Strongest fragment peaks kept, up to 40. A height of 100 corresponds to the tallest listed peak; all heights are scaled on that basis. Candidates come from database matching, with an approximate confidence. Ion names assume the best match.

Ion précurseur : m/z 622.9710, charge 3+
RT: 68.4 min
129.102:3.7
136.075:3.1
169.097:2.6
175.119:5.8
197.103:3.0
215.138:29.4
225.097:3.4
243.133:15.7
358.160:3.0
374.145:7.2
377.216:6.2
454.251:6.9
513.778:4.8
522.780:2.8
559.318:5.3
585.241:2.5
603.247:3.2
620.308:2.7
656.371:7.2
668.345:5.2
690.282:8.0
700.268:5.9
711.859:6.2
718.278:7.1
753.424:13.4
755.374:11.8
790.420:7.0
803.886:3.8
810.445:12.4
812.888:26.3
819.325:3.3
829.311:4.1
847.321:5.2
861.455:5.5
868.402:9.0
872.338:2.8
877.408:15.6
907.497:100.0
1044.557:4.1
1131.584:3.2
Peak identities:
m/z 175.119: y1+
m/z 197.103: internal SH-CO
m/z 215.138: a2+
m/z 225.097: internal SH
m/z 243.133: b2+
m/z 358.160: b3+
m/z 377.216: y7++
m/z 454.251: y9++
m/z 513.778: y10-H2O++
m/z 522.780: y10++
m/z 559.318: y5+
m/z 656.371: y6+
m/z 668.345: y13++
m/z 711.859: y14++
m/z 753.424: y7+
m/z 755.374: y15++
m/z 803.886: y16-H2O++
m/z 810.445: y8+
m/z 812.888: y16++
m/z 868.402: y17-H2O++
m/z 877.408: y17++
m/z 907.497: y9+
m/z 1044.557: y10+
m/z 1131.584: y11+
Proposed sequence: IEDSSGFSHPGPPPLSSR (confidence 0.99)
Molecular formula: C81H123N23O28
Theoretical neutral mass: 1865.8908 Da
Precursor error: +0.2 ppm
Bond coverage: 13 of 17
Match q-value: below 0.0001
Source protein: Ribosome quality control complex subunit TCF25 (Tcf25, Q8R3L2)
Species: Mus musculus
Measured neutral mass: 1865.891 Da

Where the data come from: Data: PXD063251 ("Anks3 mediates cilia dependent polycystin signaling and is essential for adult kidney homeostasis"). In terms of species, the sample is from Mus musculus. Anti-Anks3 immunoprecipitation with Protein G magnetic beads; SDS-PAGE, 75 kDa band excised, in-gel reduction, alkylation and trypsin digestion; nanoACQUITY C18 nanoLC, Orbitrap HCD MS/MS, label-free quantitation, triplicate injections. Experimental condition: strain: Pkd1 flox/flox; Pax8rtTA; TetOCre; material: primary kidney cell culture; extract: anti-Anks3 immunoprecipitate, 75 kDa gel band. Protein digestion was performed with trypsin. Instrument = Q Exactive Plus.